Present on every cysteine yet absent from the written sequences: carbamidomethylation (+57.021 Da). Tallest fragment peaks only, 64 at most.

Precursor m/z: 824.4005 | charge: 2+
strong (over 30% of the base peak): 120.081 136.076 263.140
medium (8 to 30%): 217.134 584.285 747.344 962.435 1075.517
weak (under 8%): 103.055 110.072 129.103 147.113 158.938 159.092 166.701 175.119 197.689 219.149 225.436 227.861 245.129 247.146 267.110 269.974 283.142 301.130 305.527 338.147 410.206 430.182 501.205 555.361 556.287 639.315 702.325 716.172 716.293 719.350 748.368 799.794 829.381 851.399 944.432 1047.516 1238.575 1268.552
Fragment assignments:
110.072: imm H
120.081: imm F
136.076: imm Y
219.149: a2
245.129: y2-H2O
247.146: b2
263.140: y2
267.110: internal EH
301.130: internal HY
338.147: internal AEH
410.206: y3
501.205: internal AEHY
556.287: a5
584.285: b5
719.350: a6
747.344: b6
944.432: b8-H2O
962.435: b8
1075.517: b9
1238.575: b10
Sequence: FVAEHYSQLYFPF (99%)
Modifications: none; Mass error: +5.8 ppm; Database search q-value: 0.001; Termini: one end was not made by the enzyme; Order taken from the database: F1-V2, A3-H5, S7-Q8, P12-F13

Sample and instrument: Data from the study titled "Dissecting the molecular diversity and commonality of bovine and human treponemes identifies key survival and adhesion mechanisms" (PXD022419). The sample: material: cell pellet. Digest: trypsin. MS used: Q Exactive.